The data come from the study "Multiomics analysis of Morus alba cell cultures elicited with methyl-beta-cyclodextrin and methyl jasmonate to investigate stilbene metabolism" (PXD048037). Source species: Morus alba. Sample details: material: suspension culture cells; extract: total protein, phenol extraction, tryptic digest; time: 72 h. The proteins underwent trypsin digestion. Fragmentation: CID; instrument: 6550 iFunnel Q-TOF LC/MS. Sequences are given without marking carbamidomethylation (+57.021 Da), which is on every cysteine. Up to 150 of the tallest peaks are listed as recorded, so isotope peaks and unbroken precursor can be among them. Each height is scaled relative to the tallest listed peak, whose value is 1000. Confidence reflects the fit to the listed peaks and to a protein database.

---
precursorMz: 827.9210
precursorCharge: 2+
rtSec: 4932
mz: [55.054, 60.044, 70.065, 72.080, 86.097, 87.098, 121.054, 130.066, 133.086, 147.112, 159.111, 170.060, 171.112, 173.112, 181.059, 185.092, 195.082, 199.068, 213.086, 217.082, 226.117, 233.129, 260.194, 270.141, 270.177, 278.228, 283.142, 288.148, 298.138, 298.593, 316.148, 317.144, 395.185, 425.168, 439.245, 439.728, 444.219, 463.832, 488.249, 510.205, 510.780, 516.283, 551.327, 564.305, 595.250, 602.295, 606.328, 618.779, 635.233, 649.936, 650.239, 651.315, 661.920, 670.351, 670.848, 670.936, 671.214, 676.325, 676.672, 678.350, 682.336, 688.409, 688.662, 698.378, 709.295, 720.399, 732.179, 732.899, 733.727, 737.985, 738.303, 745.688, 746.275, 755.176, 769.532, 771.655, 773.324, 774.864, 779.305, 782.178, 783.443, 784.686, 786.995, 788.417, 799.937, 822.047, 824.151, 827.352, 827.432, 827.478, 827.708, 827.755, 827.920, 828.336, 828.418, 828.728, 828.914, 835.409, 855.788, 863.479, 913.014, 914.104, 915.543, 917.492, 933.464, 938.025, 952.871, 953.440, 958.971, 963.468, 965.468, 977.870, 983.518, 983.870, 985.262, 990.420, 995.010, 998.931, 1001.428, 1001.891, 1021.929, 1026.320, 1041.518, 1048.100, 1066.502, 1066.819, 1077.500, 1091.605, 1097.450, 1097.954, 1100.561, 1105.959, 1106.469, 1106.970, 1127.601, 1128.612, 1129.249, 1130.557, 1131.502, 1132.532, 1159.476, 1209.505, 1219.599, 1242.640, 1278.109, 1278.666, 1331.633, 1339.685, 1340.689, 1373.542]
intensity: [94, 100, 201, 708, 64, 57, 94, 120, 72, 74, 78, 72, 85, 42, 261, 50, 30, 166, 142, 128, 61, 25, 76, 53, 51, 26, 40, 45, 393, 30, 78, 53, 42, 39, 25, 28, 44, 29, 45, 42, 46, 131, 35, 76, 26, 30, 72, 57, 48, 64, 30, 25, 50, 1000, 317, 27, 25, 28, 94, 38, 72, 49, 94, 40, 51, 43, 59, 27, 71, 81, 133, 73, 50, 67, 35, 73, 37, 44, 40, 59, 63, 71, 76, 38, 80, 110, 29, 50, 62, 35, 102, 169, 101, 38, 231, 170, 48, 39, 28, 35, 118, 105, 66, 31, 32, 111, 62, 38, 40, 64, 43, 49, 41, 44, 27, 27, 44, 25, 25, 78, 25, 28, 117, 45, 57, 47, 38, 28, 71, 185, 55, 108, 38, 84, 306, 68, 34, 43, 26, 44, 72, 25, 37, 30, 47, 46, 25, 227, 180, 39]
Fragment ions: y1+ +K = 147.112; y2+ +L = 260.194; y5+ +ELW = 688.409; y7+ +NL = 915.543; y9+ +PD = 1127.601; y9++ = 564.305; y10+ +D = 1242.640; y11+ +P = 1339.685; y11++ = 670.351; b2+ +ES = 217.082; b3+ +V = 316.148; b2-H2O+ = 199.068; b3-H2O+ = 298.138; b4-H2O+ = 395.185; precursor++ = 827.920; internal PDPD = 425.168; internal PDNLEL = 682.336; Imm-S = 60.044; Imm-P = 70.065; Imm-V = 72.080; Imm-L/I = 86.097; y11++ M+1 = 670.848; y9+ M+1 = 1128.612; y11+ M+1 = 1340.689
Shortlist:
* ESVPDPDNLELWLK, probability 99%
Calculated mass: 1653.8250 Da; Precursor mass error: +1.5 ppm; Bond coverage: 8 of 13; Protein: Acylpyruvase FAHD1 (L484_007204, W9SF71); Residues: 134-147; Precursor neutral mass: 1653.827 Da; Residues the ladder does not order: E1-S2, P6-D7, N8-L9, E10-W12